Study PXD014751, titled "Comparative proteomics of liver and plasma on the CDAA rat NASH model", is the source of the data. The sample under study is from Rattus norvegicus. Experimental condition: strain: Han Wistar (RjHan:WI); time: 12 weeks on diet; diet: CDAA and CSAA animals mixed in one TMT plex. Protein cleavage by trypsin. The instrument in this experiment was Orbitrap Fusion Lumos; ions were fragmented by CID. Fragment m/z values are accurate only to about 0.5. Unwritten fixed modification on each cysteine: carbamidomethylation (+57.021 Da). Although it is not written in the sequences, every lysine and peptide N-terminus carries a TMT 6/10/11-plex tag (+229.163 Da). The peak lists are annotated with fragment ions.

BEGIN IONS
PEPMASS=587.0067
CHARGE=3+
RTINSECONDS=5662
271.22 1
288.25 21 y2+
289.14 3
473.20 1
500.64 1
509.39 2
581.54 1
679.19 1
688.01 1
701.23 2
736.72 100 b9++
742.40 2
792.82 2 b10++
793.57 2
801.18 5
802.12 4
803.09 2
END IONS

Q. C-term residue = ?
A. The residue is arginine (R).

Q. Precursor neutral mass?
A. The calculation (m/z − 1.00728) × 3 returns 1757.998 Da.

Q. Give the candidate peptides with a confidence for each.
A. QLAAEQEKDIR (confident, 99%)

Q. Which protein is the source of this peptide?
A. Electron transfer flavoprotein-ubiquinone oxidoreductase, mitochondrial (Etfdh, Q6UPE1), residues 88 to 98.

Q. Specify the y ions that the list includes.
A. y2.